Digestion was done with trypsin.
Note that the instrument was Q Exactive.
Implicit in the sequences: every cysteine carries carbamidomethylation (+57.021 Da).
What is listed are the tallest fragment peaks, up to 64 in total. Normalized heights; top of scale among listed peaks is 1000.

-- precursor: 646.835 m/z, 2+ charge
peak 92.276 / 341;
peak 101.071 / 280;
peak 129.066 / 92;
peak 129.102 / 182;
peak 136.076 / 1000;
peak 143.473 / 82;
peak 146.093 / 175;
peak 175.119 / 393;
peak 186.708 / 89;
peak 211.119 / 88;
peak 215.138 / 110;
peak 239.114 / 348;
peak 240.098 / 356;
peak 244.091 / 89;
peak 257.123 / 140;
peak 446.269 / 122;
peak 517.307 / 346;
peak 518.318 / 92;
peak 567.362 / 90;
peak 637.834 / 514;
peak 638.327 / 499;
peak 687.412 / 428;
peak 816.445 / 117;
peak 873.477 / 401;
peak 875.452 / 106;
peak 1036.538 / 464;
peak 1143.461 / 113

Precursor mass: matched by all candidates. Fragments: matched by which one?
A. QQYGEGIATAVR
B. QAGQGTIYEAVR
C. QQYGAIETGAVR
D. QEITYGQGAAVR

A, which is QQYGEGIATAVR. Counting the matched b and y ions gives 8 for A, 3 for B, 5 for C and 1 for D.

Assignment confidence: 0.99
Peaks accounted for:
ion	m/z
a_1	101.071
imm Y	136.076
y_1	175.119
b_2-18	239.114
b_2-17	240.098
internal GEG	244.091
b_2	257.123
y_4	446.269
y_5	517.307
precursor-18^2+	637.834
y_7	687.412
y_8	816.445
y_9	873.477
y_10	1036.538